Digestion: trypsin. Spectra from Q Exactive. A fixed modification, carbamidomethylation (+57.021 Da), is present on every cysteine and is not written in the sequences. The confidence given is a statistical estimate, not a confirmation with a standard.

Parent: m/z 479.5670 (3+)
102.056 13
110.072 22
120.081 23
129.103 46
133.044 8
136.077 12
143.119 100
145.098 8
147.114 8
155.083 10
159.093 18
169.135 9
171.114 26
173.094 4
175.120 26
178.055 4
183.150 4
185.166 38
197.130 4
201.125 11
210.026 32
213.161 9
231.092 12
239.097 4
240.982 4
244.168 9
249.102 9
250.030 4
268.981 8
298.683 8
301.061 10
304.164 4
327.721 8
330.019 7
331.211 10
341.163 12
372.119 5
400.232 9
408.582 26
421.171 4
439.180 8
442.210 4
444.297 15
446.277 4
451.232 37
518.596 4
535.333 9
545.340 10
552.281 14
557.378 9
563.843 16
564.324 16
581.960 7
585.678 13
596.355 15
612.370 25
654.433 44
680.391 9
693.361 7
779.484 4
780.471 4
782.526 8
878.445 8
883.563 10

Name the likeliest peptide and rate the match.
GLEVCANEIFER
ID confidence: confident

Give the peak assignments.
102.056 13 imm(E)
110.072 22 unassigned
120.081 23 imm(F)
129.103 46 unassigned
133.044 8 imm(C(cam))
136.077 12 unassigned
143.119 100 a2
145.098 8 unassigned
147.114 8 unassigned
155.083 10 unassigned
159.093 18 unassigned
169.135 9 unassigned
171.114 26 b2
173.094 4 unassigned
175.120 26 y1
178.055 4 unassigned
183.150 4 unassigned
185.166 38 unassigned
197.130 4 unassigned
201.125 11 unassigned
210.026 32 unassigned
213.161 9 unassigned
231.092 12 unassigned
239.097 4 unassigned
240.982 4 unassigned
244.168 9 unassigned
249.102 9 unassigned
250.030 4 unassigned
268.981 8 unassigned
298.683 8 unassigned
301.061 10 unassigned
304.164 4 y2
327.721 8 unassigned
330.019 7 unassigned
331.211 10 unassigned
341.163 12 unassigned
372.119 5 unassigned
400.232 9 unassigned
408.582 26 unassigned
421.171 4 unassigned
439.180 8 unassigned
442.210 4 unassigned
444.297 15 unassigned
446.277 4 unassigned
451.232 37 y3
518.596 4 unassigned
535.333 9 unassigned
545.340 10 unassigned
552.281 14 unassigned
557.378 9 unassigned
563.843 16 unassigned
564.324 16 unassigned
581.960 7 unassigned
585.678 13 unassigned
596.355 15 unassigned
612.370 25 unassigned
654.433 44 unassigned
680.391 9 unassigned
693.361 7 y5
779.484 4 unassigned
780.471 4 unassigned
782.526 8 unassigned
878.445 8 y7
883.563 10 unassigned
Likely also present: LVPGWTKPIIVGR/3 at m/z 479.30, with b2 213.161, y3 331.211, y4 444.297, y5 557.378, y6 654.433, y7 782.526